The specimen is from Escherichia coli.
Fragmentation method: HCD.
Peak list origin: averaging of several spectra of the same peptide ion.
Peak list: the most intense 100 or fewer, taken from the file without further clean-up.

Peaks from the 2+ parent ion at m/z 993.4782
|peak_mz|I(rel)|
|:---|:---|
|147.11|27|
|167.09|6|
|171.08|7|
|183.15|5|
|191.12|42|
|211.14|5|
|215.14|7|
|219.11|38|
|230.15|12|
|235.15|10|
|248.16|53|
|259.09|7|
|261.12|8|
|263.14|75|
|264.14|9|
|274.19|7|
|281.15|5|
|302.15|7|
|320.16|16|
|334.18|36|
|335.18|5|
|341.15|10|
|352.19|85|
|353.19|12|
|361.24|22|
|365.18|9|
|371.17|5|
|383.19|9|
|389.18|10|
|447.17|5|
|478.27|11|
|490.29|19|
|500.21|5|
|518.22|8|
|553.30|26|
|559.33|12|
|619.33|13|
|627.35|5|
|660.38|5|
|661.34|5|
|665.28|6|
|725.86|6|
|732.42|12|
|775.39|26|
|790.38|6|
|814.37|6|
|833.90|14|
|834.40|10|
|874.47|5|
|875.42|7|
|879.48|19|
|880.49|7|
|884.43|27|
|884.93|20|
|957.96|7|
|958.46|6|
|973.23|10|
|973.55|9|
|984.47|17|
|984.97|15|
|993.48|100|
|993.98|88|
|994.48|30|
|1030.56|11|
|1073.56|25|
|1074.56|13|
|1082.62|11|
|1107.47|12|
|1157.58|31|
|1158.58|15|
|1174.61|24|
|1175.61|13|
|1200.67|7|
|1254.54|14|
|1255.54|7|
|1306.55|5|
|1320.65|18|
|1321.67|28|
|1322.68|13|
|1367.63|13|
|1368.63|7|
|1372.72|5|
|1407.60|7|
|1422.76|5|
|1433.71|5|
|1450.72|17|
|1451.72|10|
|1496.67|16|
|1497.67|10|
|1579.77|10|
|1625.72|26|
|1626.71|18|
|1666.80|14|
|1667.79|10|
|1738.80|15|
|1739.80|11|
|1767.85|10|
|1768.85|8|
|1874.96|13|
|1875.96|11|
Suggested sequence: AFTSEEFTH[Carbamidomethyl]FLEELTK
Match probability: 99%
Mods: carbamidomethylation on H9; Organism: Escherichia coli; Residues whose order the peaks leave open: none
Assignments: 147.11: y1 | 191.12: a2 | 215.14: int LT | 219.11: b2 | 230.15: y2-H2O | 248.16: y2 | 259.09: int EE | 302.15: b3-H2O | 320.16: b3 | 361.24: y3 | 389.18: b4-H2O | 447.17: int TSEE | 490.29: y4 | 518.22: b5-H2O | 619.33: y5 | 661.34: y10^2 | 665.28: b6 | 725.86: y11^2 | 732.42: y6 | 790.38: y12^2 | 833.90: y13^2 | 834.40: y13^2 13C | 875.42: y14-H2O^2 | 879.48: y7 | 880.49: y7 13C | 884.43: y14^2 | 884.93: y14^2 13C | 957.96: y15^2 | 958.46: y15^2 13C | 984.47: p-H2O^2 | 984.97: p-H2O^2 13C | 993.48: p^2 | 993.98: p^2 13C | 994.48: p^2 13C2 | 1073.56: y8 | 1074.56: y8 13C | 1107.47: b9 | 1157.58: y9-NH3 | 1158.58: y9-NH3 13C | 1174.61: y9 | 1175.61: y9 13C | 1254.54: b10 | 1255.54: b10 13C | 1321.67: y10 | 1322.68: y10 13C | 1367.63: b11 | 1368.63: b11 13C | 1450.72: y11 | 1451.72: y11 13C | 1496.67: b12 | 1497.67: b12 13C | 1579.77: y12 | 1625.72: b13 | 1626.71: b13 13C | 1666.80: y13 | 1667.79: y13 13C | 1738.80: b14 | 1739.80: b14 13C | 1767.85: y14 | 1768.85: y14 13C